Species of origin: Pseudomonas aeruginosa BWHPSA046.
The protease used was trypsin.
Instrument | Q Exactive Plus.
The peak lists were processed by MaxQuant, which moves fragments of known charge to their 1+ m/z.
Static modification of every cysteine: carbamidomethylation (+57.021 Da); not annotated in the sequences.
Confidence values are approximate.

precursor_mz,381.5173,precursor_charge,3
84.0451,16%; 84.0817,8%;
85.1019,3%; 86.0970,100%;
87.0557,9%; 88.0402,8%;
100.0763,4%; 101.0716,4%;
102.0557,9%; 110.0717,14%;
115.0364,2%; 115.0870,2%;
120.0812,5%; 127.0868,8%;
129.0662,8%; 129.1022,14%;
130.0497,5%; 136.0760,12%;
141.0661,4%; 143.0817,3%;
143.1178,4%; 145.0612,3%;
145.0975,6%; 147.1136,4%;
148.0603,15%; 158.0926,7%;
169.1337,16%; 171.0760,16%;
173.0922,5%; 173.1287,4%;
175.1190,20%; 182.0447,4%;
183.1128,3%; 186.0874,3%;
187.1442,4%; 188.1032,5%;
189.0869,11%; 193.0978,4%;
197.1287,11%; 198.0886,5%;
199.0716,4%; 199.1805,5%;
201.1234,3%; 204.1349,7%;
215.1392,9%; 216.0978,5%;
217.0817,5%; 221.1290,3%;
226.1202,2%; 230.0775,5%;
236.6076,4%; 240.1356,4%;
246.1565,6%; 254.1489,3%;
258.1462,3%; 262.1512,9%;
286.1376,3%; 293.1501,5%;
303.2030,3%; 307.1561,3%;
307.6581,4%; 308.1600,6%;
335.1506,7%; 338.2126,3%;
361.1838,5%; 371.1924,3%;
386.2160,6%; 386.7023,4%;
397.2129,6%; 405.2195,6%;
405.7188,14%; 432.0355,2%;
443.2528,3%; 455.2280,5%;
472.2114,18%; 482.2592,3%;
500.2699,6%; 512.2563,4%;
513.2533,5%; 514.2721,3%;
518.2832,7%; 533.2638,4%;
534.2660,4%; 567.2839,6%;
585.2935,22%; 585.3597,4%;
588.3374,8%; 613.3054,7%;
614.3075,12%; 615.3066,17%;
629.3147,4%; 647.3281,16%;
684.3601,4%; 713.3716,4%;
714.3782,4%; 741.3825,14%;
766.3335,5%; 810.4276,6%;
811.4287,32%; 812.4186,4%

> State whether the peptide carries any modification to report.
The answer is no.

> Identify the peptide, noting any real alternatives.
TDNAGVLHCR
Confidence in the match: 0.99
Competing matches: none close

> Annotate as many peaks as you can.
86.0970  imm(L/I)
87.0557  imm(N)
88.0402  imm(D)
110.0717  imm(H)
158.0926  y1-NH3
175.1190  y1
189.0869  a2
199.0716  b2-H2O
217.0817  b2
236.6076  y3^2
293.1501  y4^2
335.1506  y2
371.1924  y6^2
472.2114  y3
567.2839  y4-H2O
585.2935  y4
684.3601  y5
741.3825  y6
812.4186  y7